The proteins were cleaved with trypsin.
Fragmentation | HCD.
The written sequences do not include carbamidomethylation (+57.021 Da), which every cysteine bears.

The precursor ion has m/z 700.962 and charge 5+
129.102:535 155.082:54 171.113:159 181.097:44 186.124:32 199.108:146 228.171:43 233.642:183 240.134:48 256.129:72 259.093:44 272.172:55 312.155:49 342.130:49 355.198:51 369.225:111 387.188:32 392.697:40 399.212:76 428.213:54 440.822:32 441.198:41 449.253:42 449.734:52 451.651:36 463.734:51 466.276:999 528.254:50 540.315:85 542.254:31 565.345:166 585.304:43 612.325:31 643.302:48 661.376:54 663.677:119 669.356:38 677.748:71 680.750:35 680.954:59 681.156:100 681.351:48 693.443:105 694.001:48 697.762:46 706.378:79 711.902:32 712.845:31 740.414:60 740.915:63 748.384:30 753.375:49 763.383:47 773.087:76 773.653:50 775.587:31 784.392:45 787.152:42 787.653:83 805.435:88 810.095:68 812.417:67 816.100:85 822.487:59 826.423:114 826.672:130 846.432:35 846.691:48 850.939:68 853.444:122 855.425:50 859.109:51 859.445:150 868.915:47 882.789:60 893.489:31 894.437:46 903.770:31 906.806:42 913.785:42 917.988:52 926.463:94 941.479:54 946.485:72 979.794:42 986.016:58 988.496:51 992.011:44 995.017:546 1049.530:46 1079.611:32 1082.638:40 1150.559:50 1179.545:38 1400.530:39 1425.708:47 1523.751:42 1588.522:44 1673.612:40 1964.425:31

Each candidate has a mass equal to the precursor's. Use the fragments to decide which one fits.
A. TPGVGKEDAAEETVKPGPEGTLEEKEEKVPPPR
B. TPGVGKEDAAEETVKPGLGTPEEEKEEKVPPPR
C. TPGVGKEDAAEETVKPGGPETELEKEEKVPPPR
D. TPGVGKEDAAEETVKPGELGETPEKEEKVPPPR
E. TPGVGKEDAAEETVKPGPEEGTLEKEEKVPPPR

Final answer: E, TPGVGKEDAAEETVKPGPEEGTLEKEEKVPPPR. Matching b and y ions: 32 for A, 32 for B, 33 for C, 33 for D and 35 for E.

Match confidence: almost certain, 99%
Ions assigned: y2 272.172, y3 369.225, y4 466.276, y4^2 233.642, y5 565.345, y6 693.443, y7 822.487, y9 1079.611, y11^2 661.376, y12^2 711.902, y13^2 740.414, y16^2 917.988, y16^3 612.325, y17^2 946.485, y18^2 995.017, y18^3 663.677, y19^3 706.378, y21^3 773.087, y22^3 816.100, y23^3 859.109, y24^3 882.789, y29^3 1049.530, y32^5 680.750, b2 199.108, b3 256.129, b4 355.198, b6 540.315, b7 669.356, b8 784.392, b8^2 392.697, b9 855.425, b9^2 428.213, b10 926.463, b10^2 463.734, b11^2 528.254, b13^2 643.302, y4-NH3 449.253, y18-H2O^2 986.016, b2-H2O 181.097, a2 171.113, internal PG 155.082, internal GK 186.124, internal VK 228.171, internal EE 259.093, internal EKE 387.188, y32^5 isotope 680.954, y32^5 2nd isotope 681.156, y32^5 3rd isotope 681.351, y13^2 isotope 740.915, y23^3 isotope 859.445